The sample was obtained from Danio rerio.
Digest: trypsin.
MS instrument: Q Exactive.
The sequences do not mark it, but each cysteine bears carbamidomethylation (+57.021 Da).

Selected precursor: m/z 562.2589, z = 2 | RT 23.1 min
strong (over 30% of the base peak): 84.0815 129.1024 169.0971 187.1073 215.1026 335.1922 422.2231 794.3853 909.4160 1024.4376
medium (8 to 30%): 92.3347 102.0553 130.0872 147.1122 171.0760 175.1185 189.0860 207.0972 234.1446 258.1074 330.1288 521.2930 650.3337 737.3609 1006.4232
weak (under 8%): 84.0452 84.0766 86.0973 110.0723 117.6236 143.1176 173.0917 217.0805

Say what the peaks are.
- 147.1122: y1 +K
- 234.1446: y2 +S
- 335.1922: y3 +T
- 422.2231: y4 +S
- 521.2930: y5 +V
- 650.3337: y6 +E
- 737.3609: y7 +S
- 794.3853: y8 +G
- 909.4160: y9 +D
- 1024.4376: y10 +D
- 215.1026: b2 +VD
- 330.1288: b3 +D
- 129.1024: y1-H2O
- 130.0872: y1-NH3
- 1006.4232: y10-H2O
- 187.1073: a2
- 171.0760: internal ST-H2O
- 189.0860: internal ST
- 217.0805: internal SE
- 84.0452: imm E-H2O
- 84.0815: imm K-NH3
- 102.0553: imm E

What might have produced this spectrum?
VDDGSEVSTSK - confident, 99%

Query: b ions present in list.
b2 and b3.

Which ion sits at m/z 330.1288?
m/z 330.1288 corresponds to b3, i.e. the first 3 residues (VDD), charge 1+.

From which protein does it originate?
Red-sensitive opsin-1 (opn1lw1, Q9W6A7), residues 338 to 348; it is shared, with other genes numbering 1.

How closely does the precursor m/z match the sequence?
Calculation gives m/z 562.2593, hence an error of -0.7 ppm.